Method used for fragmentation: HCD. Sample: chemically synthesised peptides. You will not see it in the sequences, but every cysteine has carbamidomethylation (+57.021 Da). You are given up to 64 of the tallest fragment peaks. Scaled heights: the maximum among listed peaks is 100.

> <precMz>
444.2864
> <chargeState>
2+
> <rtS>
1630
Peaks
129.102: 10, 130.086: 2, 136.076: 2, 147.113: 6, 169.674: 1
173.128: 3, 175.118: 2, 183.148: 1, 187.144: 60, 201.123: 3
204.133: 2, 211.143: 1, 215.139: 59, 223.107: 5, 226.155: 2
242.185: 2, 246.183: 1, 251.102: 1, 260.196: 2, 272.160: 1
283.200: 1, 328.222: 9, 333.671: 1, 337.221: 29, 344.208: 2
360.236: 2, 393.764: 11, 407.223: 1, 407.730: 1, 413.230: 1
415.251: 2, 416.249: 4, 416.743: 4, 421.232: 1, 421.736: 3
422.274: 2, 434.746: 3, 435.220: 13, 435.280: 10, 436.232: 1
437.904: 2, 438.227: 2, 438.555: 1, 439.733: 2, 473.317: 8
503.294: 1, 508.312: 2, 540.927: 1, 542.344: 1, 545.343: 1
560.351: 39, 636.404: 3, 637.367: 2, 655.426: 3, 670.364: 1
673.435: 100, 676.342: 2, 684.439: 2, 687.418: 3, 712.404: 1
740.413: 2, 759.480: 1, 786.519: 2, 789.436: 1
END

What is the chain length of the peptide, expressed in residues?
It contains 8 residues.

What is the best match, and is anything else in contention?
TLLSLRGK
How sure: confident

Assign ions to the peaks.
147.113 [y1], 204.133 [y2], 360.236 [y3], 473.317 [y4], 560.351 [y5], 673.435 [y6], 337.221 [y6(2+)], 786.519 [y7], 393.764 [y7(2+)], 215.139 [b2], 328.222 [b3], 415.251 [b4], 684.439 [b6], 129.102 [y1-18], 130.086 [y1-17], 542.344 [y5-18], 655.426 [y6-18], 187.144 [a2], 435.280 [parent-18(2+)], 173.128 [internal LS-28], 201.123 [internal LS]

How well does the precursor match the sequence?
Using the theoretical m/z of 444.2873, one obtains an error of -2.0 ppm.

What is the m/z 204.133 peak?
The peak at m/z 204.133 is y2: the last 2 residues (GK), charge 1+.

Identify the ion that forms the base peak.
m/z: 673.435 | Ion: y6 | Description: the last 6 residues (LSLRGK), charge 1+